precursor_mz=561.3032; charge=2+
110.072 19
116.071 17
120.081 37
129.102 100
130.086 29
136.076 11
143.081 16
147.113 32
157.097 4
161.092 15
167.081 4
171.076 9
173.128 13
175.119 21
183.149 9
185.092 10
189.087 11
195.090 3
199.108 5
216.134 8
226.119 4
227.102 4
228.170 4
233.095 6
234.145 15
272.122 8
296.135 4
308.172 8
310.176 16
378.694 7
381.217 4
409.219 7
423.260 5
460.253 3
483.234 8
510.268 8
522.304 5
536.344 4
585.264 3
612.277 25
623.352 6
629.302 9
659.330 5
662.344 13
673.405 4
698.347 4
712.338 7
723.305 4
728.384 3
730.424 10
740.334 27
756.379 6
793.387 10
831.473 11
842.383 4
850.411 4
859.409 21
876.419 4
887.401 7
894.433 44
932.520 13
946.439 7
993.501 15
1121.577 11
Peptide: KVTMTTGLDR
Confidence: probable, 90%
Not ruled out: n/a
PTMs: none
Chemical formula: C46H84N14O16S
Calculated monoisotopic mass: 1120.5910 Da
Precursor mass error: +0.7 ppm
Measured neutral mass: 1120.592 Da
Order not shown by the fragments: G7-D9
Fragment assignments: y1 (175.119); b2 (228.170); b4 (460.253); b6 (662.344); y7 (793.387); y8-H2O (876.419); y8 (894.433); y9 (993.501)
Apparently also in the isolation window: STTTGHLIYK (2+, m/z 560.80): y1 (147.113); b2 (189.087); y2 (310.176); y3 (423.260); y4 (536.344); b6 (585.264); y5 (673.405); b7 (698.347); y6 (730.424); y7 (831.473); y8 (932.520)

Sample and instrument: Species in the dataset: Spodoptera frugiperda and Trichoplusia ni. Conditions of this sample: strain: Sf21; material: cells; extract: tryptic peptides, high pH reversed-phase prefractionated; method: MaxQuant Andromeda peak list, HCD FTMS. Digestion protease: trypsin. Fragment peaks have been charge-reduced to 1+ wherever their charge could be determined.